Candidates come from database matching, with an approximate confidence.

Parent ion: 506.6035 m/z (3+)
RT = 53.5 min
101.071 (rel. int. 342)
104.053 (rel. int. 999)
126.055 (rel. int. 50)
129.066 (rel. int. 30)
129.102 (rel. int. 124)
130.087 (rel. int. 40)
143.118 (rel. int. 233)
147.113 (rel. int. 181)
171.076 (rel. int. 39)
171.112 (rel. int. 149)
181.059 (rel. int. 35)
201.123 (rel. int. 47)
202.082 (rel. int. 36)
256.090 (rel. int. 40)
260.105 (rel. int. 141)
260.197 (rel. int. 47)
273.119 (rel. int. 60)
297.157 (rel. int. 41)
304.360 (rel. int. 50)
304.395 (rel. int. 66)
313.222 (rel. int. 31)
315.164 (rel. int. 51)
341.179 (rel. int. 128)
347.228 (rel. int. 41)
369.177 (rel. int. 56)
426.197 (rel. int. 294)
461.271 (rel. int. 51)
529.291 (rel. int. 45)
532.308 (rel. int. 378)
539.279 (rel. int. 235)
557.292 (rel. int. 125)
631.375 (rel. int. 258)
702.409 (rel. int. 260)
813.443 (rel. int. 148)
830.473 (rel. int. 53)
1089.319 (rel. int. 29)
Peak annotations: 147.113 is y1 +K | 260.197 is y2 +L | 347.228 is y3 +S | 461.271 is y4 +N | 532.308 is y5 +A | 631.375 is y6 +V | 702.409 is y7 +A | 830.473 is y8 +Q | 557.292 is b6 | 129.102 is y1-H2O | 130.087 is y1-NH3 | 813.443 is y8-NH3 | 529.291 is y10-NH3^2 | 256.090 is b3-H2O | 369.177 is b4-H2O | 426.197 is b5-H2O | 539.279 is b6-H2O | 143.118 is int(GL-CO) | 171.112 is int(GL) | 201.123 is int(SL) | 202.082 is int(NS) | 260.105 is int(MQ) | 273.119 is int(ANS) | 297.157 is int(NSL-H2O) | 315.164 is int(NSL) | 101.071 is imm Q | 104.053 is imm M
Top candidate: ESGLGLMQAVANSLK
Estimated confidence: high, 99%
Modified residues: none
Molecular formula: C64H112N18O22S
Calculated mass: 1516.7919 Da
Cleavages seen: 9 of 14
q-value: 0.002
Source protein: Thioredoxin domain-containing protein (PCOR1329_LOCUS47370, A0ABN9UCN9)
Residues: 152-166
Observed mass: 1516.789 Da
Order not fixed by the main ion series: E1-L6

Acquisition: The sample material stems from Prorocentrum donghaiense. Recorded for this sample: material: cells (field phytoplankton); setting: coastal sea, dinoflagellate bloom area; extract: tryptic peptides, high-pH reversed-phase fraction. Protease used: trypsin. Instrument used: Q Exactive HF. Fragmentation used: HCD.